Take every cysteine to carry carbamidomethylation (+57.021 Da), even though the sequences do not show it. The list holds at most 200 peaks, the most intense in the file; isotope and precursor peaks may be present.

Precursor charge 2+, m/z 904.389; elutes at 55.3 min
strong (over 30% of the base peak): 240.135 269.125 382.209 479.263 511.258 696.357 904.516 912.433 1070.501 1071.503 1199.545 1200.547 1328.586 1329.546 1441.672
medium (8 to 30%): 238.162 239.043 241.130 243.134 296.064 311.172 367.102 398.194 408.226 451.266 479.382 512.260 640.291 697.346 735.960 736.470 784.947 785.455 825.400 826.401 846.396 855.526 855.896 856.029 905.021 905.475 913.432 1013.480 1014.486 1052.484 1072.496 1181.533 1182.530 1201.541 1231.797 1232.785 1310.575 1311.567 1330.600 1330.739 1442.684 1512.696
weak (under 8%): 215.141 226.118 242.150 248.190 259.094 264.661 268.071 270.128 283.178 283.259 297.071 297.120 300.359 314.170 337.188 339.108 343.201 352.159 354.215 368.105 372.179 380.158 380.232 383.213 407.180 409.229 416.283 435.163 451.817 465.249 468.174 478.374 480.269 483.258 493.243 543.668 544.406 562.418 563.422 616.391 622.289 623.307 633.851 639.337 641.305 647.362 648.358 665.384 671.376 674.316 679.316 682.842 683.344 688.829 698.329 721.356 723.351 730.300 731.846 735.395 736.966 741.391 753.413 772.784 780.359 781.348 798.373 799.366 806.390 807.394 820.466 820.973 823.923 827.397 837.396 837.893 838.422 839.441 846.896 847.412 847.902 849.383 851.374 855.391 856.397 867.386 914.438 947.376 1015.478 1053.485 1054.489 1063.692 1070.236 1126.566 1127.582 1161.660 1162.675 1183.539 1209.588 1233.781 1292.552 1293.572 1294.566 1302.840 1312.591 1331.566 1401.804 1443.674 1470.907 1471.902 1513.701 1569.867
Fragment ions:
215.141,int. LE-CO
238.162,y2
239.043,b2
242.150,int. QL
243.134,int. LE
259.094,int. EE
268.071,a3
269.125,b4-H3PO4
270.128,b4-H3PO4 M+1
296.064,b3
297.071,b3 M+1
314.170,int. ALE
339.108,a4
367.102,b4
368.105,b4 M+1
372.179,int. LEE
382.209,b5-H3PO4
383.213,b5-H3PO4 M+1
398.194,y3
511.258,b6-H3PO4
512.260,b6-H3PO4 M+1
639.337,y5
640.291,b7-H3PO4
696.357,y6
807.394,y7-H2O
825.400,y7
826.401,y7 M+1
827.397,y7 M+2
855.391,precursor-H3PO4(2+)
855.896,precursor-H3PO4(2+) M+1
856.397,precursor-H3PO4(2+) M+2
912.433,y8
913.432,y8 M+1
914.438,y8 M+2
1013.480,y9
1014.486,y9 M+1
1052.484,y10-H2O
1053.485,y10-H2O M+1
1054.489,y10-H2O M+2
1070.501,y10
1071.503,y10 M+1
1181.533,y11-H2O
1182.530,y11-H2O M+1
1183.539,y11-H2O M+2
1199.545,y11
1200.547,y11 M+1
1201.541,y11 M+2
1310.575,y12-H2O
1328.586,y12
1441.672,y13
1442.684,y13 M+1
1512.696,y14
1513.701,y14 M+1
Top candidate: S(ph)AGALEEGTSEGQLCGR(+6)
Match probability: 0.99
Molecular formula: C61[13C]6H113N22O32PS
Calculated monoisotopic mass: 1806.7551 Da
Protein's organism: Homo sapiens
Observed mass: 1806.763 Da
Order not fixed by the main ion series: S1-A2, Q13-L14, G16-R17

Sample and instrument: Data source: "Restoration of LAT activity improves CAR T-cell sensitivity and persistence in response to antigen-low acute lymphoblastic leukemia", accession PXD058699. The specimen is from Homo sapiens. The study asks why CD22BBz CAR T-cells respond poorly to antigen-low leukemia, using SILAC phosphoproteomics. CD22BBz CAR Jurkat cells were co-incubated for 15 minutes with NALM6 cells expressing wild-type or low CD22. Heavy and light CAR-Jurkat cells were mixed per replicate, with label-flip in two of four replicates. Recorded for this sample: strain: Jurkat (CD22BBz CAR clone) co-incubated with NALM6; material: cells; time: 15 min co-incubation; extract: phosphopeptides (TiO2 and Fe-NTA enrichment); fraction: high pH fraction 11. For digestion, trypsin was used. How were the spectra acquired? On Q Exactive HF-X, using HCD.